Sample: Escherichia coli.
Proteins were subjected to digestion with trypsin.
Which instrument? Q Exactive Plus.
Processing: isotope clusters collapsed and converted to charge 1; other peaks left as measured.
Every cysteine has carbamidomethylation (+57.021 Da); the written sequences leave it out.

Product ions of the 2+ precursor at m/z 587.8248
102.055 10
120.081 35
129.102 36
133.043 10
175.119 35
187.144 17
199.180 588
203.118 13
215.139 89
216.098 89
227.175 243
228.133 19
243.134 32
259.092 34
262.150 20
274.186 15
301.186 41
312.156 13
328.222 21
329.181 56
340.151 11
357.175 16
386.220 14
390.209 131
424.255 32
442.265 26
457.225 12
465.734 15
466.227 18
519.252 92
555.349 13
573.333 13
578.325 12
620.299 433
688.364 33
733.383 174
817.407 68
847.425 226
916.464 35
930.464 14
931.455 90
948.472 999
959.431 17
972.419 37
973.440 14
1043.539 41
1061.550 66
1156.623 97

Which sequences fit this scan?
IITNLTEGASR
Chance of being right: 0.99
Alternative assignments: none

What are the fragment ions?
immonium E 102.06; y1 175.12; internal IT-CO 187.14; a2 199.18; internal IT 215.14; internal TN 216.10; b2 227.18; internal NL 228.13; y2 262.15; b3 328.22; internal ITN 329.18; y4 390.21; b4-H2O 424.26; b4 442.27; y9-H2O^2+ 465.73; y9-NH3^2+ 466.23; y5 519.25; b5 555.35; y6 620.30; y7 733.38; y8 847.43; y9-H2O 930.46; y9 948.47; y10-H2O 1043.54; y10 1061.55

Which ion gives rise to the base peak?
Assignment for m/z 948.472: y9, i.e. the last 9 residues (TNLTEGASR), charge 1+.

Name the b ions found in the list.
b2, b3, b4 and b5.

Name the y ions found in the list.
y1, y2, y4, y5, y6, y7, y8, y9 and y10.